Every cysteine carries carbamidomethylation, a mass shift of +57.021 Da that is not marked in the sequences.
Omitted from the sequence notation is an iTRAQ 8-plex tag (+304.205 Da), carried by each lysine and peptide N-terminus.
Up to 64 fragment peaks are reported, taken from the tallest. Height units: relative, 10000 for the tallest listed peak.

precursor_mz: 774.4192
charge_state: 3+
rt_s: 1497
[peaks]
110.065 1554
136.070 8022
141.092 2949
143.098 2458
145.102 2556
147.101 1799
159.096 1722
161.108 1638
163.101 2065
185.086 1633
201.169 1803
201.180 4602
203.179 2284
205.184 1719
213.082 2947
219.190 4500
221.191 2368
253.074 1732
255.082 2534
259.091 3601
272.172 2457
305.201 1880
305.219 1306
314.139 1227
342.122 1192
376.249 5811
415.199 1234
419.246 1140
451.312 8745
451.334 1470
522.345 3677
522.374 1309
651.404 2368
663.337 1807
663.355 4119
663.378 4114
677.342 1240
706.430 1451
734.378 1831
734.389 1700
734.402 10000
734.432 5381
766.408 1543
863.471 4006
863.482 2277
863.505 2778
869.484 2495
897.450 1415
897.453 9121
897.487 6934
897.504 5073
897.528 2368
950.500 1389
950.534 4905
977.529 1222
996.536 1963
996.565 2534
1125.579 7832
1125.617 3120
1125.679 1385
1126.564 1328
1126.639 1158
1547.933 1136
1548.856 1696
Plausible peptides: {"ATGEAYVEFVSPDEAK": 0.99}
Mass error: +13.3 ppm | Cleavages seen: 10 of 15
Marked peaks:
376.249 b1
451.312 y1
651.404 y3
663.355 b4
734.402 b5
863.482 y5
897.453 b6
950.500 y6
996.536 b7
1125.579 b8

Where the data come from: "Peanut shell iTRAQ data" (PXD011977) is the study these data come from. The origin of the sample is Arachis hypogaea. Conditions of this sample: run type: fraction series; material: shell; extract: high-pH reversed-phase peptide fraction; itraq channels: mixed treatment conditions. Proteins were proteolysed with trypsin. Recorded on TripleTOF 5600.